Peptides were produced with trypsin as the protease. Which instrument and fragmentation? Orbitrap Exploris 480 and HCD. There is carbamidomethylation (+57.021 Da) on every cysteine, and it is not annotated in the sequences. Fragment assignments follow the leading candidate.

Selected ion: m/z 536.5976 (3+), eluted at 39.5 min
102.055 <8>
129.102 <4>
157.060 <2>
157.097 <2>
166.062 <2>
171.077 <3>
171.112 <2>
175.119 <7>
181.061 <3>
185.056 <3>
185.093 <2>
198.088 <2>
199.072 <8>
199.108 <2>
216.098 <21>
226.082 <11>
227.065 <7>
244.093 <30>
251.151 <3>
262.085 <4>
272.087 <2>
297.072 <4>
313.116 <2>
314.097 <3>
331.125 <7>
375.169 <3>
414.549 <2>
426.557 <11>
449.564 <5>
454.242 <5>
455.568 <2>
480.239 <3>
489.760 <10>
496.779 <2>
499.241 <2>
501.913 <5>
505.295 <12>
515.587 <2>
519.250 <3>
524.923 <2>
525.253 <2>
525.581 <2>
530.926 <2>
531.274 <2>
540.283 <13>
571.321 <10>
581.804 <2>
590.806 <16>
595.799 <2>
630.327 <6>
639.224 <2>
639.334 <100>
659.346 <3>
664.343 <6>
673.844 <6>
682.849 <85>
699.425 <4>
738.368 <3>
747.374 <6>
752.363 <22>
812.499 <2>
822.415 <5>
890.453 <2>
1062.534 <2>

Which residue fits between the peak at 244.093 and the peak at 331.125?
The separation is 87.032, consistent with serine (S) at residue mass 87.032.

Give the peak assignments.
175.119 y1
664.343 y6
454.242 y8++
489.760 y9++
540.283 y10++
590.806 y11++
639.334 y12++
426.557 y12+++
682.849 y13++
455.568 y13+++
747.374 y14++
244.093 b2
331.125 b3
890.453 y8-NH3
1062.534 y10-NH3
531.274 y10-H2O++
581.804 y11-H2O++
630.327 y12-H2O++
673.844 y13-H2O++
738.368 y14-H2O++
226.082 b2-H2O
227.065 b2-NH3
313.116 b3-H2O
314.097 b3-NH3
216.098 a2
530.926 parent-NH3+++
157.097 int SP-CO
171.112 int PT-CO
185.093 int SP
199.108 int PT
102.055 imm E

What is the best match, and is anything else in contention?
{"NESPTTASRPFSASR": 0.99}